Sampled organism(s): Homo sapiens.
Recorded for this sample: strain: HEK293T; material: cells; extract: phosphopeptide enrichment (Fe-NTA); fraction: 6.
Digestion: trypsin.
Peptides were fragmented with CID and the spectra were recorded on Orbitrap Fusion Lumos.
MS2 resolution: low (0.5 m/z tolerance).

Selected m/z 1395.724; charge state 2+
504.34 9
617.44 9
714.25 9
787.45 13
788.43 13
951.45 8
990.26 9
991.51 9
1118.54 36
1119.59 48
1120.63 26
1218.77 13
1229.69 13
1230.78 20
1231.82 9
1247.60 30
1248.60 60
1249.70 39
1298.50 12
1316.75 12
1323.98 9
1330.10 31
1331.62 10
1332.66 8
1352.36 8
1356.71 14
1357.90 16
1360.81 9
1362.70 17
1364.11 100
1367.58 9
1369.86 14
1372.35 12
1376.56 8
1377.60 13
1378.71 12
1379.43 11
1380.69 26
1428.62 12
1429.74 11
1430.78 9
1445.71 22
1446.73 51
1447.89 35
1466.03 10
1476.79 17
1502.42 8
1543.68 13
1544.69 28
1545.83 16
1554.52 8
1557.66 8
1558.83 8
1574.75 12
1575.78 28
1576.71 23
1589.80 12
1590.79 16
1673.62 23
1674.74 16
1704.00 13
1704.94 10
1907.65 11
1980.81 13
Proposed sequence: [TMT6plex]-S[Phospho]LSQSFENLLDEPAYGLIQK[TMT6plex]
Chance of being right: 0.30
Could also be: [TMT6plex]-SLSQS[Phospho]FENLLDEPAYGLIQK[TMT6plex], probability 0.30; [TMT6plex]-SLS[Phospho]QSFENLLDEPAYGLIQK[TMT6plex], probability 0.25
The site of the modification is ambiguous.
Peak annotations, assuming the first:
- y2, 504.34
- y3, 617.44
- b5-H3PO4, 714.25
- y5, 787.45
- b7-H3PO4 or y15²⁺, 990.26
- y8, 1118.54
- y9-H2O, 1229.69
- y9, 1247.60
- b9-NH3, 1298.50
- y10, 1362.70
- b10, 1428.62
- b10 13C, 1429.74
- b11-H3PO4, 1445.71
- b11, 1543.68
- b12-H3PO4, 1574.75